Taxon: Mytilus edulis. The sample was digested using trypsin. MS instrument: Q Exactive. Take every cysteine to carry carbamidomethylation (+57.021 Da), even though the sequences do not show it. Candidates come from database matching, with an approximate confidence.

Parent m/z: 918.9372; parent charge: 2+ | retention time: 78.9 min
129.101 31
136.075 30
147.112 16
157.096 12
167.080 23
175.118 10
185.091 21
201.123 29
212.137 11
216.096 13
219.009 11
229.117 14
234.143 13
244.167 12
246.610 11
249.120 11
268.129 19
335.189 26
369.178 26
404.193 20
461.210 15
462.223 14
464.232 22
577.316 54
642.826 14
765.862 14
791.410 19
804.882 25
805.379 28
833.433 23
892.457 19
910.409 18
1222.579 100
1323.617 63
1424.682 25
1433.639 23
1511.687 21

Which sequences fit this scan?
1. DLPSTTSENTDVLETSK: very high, 99%

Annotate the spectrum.
1222.579  y11
1323.617  y12
577.316  y5
129.101  y1-H2O
201.123  a2
805.379  y15^2 iso1
335.189  y3
804.882  y15^2
167.080  PS-H2O internal
464.232  y4
185.091  PS internal
1511.687  y14
791.410  y7
892.457  y8
147.112  y1
229.117  b2
216.096  NT internal
234.143  y2
157.096  PS-CO internal